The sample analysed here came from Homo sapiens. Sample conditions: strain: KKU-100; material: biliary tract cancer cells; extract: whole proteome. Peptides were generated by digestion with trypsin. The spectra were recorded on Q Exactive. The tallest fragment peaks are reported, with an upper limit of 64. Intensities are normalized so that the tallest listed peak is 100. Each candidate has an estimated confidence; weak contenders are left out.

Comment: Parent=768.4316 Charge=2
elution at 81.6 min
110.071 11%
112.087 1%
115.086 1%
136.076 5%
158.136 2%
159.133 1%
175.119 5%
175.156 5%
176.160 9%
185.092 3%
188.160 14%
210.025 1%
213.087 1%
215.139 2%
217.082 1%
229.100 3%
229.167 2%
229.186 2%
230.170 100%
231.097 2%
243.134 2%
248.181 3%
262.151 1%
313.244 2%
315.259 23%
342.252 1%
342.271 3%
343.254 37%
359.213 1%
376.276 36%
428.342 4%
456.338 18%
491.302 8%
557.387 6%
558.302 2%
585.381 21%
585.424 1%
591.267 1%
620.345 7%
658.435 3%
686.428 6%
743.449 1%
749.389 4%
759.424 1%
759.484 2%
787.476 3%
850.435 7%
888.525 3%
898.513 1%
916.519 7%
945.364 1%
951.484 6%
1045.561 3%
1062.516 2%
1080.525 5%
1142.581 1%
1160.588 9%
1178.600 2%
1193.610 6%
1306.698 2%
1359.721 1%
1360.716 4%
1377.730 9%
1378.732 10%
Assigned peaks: {"376.276": "y(1)", "491.302": "y(2)", "620.345": "y(3)", "749.389": "y(4)", "850.435": "y(5)", "951.484": "y(6)", "1080.525": "y(7)", "1193.610": "y(8)", "343.254": "b(1)", "456.338": "b(2)", "585.381": "b(3)", "686.428": "b(4)", "787.476": "b(5)", "916.519": "b(6)", "1045.561": "b(7)", "1160.588": "b(8)", "1062.516": "y(7)-H2O", "898.513": "b(6)-H2O", "1142.581": "b(8)-H2O", "315.259": "a(1)", "428.342": "a(2)", "557.387": "a(3)", "658.435": "a(4)", "759.484": "a(5)", "888.525": "a(6)", "759.424": "precursor-H2O++", "213.087": "int. ET-H2O", "215.139": "int. LE-CO", "231.097": "int. ET", "243.134": "int. LE", "230.170": "tag ion"}
Ranking:
- [+229.1629]-LLETTEEDK[+229.1629], near certain, 99%
Calculated monoisotopic mass: 1534.8496 Da | Explained intensity: 75% | Backbone bonds with an ion: 8 of 8 | Source protein: tRNA methyltransferase 10 homolog C (TRMT10C, Q7L0Y3) | Residues: 165-173 | Organism: Homo sapiens | Residues the ladder does not order: none